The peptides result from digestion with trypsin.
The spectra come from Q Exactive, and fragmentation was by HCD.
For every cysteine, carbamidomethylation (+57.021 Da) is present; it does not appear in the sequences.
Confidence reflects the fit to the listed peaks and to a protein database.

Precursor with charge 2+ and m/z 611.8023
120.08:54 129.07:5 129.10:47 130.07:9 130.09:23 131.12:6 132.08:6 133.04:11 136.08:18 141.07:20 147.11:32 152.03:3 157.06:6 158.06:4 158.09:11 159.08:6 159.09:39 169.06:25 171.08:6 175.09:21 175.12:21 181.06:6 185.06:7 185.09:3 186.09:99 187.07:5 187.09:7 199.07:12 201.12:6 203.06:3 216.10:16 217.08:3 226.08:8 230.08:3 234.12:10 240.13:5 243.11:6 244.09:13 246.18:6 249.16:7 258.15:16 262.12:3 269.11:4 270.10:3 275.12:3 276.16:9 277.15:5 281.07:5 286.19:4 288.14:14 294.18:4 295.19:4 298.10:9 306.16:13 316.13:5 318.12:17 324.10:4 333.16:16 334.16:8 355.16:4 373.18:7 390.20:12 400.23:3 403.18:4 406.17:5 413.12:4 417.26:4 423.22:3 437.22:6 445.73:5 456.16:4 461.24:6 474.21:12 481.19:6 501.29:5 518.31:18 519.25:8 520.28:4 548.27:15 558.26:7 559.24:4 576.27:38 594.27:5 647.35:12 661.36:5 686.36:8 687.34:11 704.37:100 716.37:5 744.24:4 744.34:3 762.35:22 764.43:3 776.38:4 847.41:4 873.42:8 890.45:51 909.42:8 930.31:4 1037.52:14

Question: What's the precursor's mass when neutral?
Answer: Result 1221.590 Da; calc: (m/z − 1.00728) × 2.

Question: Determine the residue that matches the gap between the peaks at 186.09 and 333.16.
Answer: Peak-to-peak difference 147.07; matches phenylalanine (F), residue mass 147.07.

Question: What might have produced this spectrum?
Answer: ANFWGETNRK (confidence 0.99)

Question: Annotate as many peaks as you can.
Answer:
imm(F): 120.08
y1-H2O: 129.10
y1-NH3: 130.09
y1: 147.11
a2: 158.09
internal GE-CO: 159.08
imm(W): 159.09
b2-NH3: 169.06
b2: 186.09
internal GE: 187.07
internal TN: 216.10
internal NF-CO: 234.12
internal NF: 262.12
y2-NH3: 286.19
internal FW-CO: 306.16
b3-NH3: 316.13
b3: 333.16
internal FW: 334.16
y3-NH3: 400.23
y3: 417.26
y7-NH3++: 437.22
y7++: 445.73
y4: 518.31
y5: 647.35
y6-H2O: 686.36
y6-NH3: 687.34
y6: 704.37
y7-NH3: 873.42
y7: 890.45
y8: 1037.52

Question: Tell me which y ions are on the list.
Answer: y1, y3, y4, y5, y6, y7 and y8.

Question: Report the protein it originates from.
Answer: Major outer sheath protein (TDE_0405, F7IWF6), residues 464 to 473.

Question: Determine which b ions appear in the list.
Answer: b2 and b3.